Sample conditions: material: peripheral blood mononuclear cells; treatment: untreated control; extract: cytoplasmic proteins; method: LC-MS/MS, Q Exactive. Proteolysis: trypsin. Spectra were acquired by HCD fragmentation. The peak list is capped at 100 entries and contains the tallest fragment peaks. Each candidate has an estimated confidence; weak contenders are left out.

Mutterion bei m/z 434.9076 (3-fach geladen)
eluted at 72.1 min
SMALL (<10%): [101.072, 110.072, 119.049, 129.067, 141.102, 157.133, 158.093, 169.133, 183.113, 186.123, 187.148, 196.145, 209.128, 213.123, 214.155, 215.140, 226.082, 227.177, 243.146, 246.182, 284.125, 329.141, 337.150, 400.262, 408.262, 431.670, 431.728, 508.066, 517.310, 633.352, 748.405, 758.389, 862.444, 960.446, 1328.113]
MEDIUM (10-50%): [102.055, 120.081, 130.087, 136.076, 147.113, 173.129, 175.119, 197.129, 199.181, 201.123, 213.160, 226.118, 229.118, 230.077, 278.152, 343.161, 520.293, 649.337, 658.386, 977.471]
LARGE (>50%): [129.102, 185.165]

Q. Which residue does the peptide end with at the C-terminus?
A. K (lysine).

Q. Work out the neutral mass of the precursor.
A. 1301.701 Da, i.e. (m/z − 1.00728) × 3.

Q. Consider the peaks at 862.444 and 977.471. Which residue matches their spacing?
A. They sit 115.027 apart, and that matches aspartate (D) (residue mass 115.027).

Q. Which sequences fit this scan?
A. VLLDNVENKMK, 0.99

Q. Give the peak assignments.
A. 102.06 E immonium | 129.10 y1-H2O | 130.09 y1-NH3 | 147.11 y1 | 185.17 a2 | 213.16 b2 | 278.15 y2 | 343.16 int. LDN | 431.73 y7^2 | 520.29 y4 | 649.34 y5 | 748.41 y6 | 862.44 y7 | 960.45 y8-NH3 | 977.47 y8

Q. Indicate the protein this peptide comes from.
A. Ubiquitin carboxyl-terminal hydrolase 7 (USP7, Q93009), residues 302 to 312.

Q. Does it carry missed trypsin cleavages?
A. Cleavage did not occur after K9; the total is 1.

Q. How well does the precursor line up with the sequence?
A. Theory gives m/z 434.9077; the error is then -0.3 ppm.

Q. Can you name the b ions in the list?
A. b2.